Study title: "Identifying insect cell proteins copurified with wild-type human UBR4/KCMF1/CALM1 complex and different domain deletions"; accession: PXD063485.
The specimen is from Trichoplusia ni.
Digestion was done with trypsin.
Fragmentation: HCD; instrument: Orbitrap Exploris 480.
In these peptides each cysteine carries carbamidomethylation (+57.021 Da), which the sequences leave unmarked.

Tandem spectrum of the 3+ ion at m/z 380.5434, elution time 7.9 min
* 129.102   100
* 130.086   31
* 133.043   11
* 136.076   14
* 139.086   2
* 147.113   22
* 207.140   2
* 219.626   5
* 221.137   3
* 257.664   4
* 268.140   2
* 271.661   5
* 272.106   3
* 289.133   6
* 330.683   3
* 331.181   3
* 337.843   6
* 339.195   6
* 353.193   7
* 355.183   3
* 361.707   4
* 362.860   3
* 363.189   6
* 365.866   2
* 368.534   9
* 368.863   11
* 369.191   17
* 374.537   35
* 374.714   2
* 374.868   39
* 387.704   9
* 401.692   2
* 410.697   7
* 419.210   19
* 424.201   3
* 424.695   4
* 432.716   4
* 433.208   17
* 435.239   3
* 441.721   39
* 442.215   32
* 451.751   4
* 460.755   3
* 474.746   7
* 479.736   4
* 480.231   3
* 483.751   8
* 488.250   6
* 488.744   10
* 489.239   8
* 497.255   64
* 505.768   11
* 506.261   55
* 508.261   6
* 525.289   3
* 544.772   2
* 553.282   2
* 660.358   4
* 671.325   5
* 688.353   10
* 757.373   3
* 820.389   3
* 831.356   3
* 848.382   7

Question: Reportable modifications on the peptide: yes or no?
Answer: None.

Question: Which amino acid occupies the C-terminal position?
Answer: That is lysine (K).

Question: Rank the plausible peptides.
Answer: QRRTYCKK
Assignment confidence: almost certain, 98%

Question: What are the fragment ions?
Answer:
129.102  y1-H2O+
130.086  y1-NH3+
133.043  imm(C(cam))
136.076  imm(Y)
147.113  y1+
221.137  b3++
268.140  b2-NH3+
271.661  b4++
353.193  b5++
374.537  prec-H2O+++
374.868  prec-NH3+++
424.201  b6-H2O++
424.695  b6-NH3++
433.208  b6++
435.239  y3+
488.250  b7-H2O++
488.744  b7-NH3++
497.255  b7++
525.289  b4-NH3+
688.353  b5-NH3+
848.382  b6-NH3+

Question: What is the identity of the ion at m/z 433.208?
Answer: That's b6++ at m/z 433.208, in other words the first 6 residues (QRRTYC), charge 2+.

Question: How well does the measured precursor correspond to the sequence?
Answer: Referenced to the computed m/z of 380.5416, the error is +4.8 ppm.

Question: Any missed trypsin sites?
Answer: 3 (after R2, R3 and K7).